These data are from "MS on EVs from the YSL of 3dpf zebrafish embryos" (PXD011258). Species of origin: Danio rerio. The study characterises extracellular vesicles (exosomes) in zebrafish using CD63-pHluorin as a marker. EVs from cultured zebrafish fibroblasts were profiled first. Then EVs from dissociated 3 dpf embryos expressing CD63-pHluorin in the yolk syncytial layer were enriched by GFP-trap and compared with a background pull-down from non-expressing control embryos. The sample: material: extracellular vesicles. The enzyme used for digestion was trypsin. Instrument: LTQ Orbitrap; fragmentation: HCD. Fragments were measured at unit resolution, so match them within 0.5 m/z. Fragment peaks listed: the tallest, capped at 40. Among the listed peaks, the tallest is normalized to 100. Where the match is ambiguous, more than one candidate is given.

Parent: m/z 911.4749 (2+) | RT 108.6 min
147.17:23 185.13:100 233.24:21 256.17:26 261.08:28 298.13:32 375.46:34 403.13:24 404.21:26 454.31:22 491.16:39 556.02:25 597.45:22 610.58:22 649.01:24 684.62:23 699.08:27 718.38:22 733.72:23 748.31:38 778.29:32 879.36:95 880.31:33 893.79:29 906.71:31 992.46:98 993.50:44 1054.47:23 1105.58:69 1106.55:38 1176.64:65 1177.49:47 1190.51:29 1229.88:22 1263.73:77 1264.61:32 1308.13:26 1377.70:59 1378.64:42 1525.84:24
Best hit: LALFNSALLMQESGEAK
Estimated probability: 99%
Chemical formula: C80H132N20O26S
Error: +0.6 ppm
Bonds covered: 12 of 16
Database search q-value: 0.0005
Protein match: Protein O-mannosyl-transferase TMTC3 (tmtc3, E7FG92)
Measured neutral mass: 1820.935 Da
Order not fixed by the main ion series: L1-A2, Q11-E12, G14-A16
Identified fragments: b2 (185.13); y9 (992.46); y8 (879.36); y12 (1263.73); y10 (1105.58); y11 (1176.64); y13 (1377.70); y11 13C (1177.49); y9 13C (993.50); y13 13C (1378.64); y5 (491.16); y7 (748.31); y10 13C (1106.55); y8 13C (880.31); y12 13C (1264.61); b3 (298.13); y4 (404.21); y1 (147.17)